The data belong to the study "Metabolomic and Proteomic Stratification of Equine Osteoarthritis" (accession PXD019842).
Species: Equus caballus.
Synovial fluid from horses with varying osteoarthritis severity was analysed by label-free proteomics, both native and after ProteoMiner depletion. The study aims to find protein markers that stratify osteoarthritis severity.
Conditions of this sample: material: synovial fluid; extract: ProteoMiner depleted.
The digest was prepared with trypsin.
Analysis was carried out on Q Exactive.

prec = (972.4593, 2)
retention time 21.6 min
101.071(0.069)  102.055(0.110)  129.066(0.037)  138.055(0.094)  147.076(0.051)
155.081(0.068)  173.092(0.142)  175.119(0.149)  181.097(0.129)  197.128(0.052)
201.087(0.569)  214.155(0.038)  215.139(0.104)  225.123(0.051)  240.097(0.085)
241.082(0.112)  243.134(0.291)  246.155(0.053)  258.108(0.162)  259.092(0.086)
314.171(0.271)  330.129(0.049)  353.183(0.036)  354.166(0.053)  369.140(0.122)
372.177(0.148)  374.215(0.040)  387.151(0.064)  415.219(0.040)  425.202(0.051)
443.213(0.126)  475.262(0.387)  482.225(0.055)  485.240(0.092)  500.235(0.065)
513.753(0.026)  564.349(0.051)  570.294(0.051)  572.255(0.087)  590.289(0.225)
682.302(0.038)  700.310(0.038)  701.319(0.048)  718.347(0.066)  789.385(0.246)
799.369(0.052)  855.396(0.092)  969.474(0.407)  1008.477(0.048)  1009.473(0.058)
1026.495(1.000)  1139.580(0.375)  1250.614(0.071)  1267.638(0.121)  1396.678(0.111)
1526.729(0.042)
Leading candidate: unidentified
Neutral mass: 1942.904 Da